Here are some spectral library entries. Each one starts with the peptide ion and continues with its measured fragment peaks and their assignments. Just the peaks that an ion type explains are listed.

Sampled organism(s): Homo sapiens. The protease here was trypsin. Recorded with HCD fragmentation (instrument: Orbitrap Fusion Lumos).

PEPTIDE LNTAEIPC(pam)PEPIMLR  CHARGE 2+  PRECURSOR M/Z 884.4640
173.092/24 int TA
175.118/38 y1
183.149/77 int IP-CO
200.139/84 a2
201.087/24 int AE
211.143/61 int IP
216.098/33 int NT
228.134/86 b2
272.106/31 int PC(pam)
302.134/71 int TAE
311.171/45 b3-H2O
314.171/28 int AEI
329.182/42 b3
382.209/38 b4-H2O
416.179/54 int NTAE
511.251/72 b5-H2O
529.262/80 b5
563.793/27 y9++
624.336/35 b6-H2O
629.379/66 y5
855.477/108 y7
1029.527/39 y8
1109.544/24 y9-NH3
1126.575/999 y9
1239.661/113 y10
1368.703/78 y11
1439.745/32 y12
Chance of being right: 90%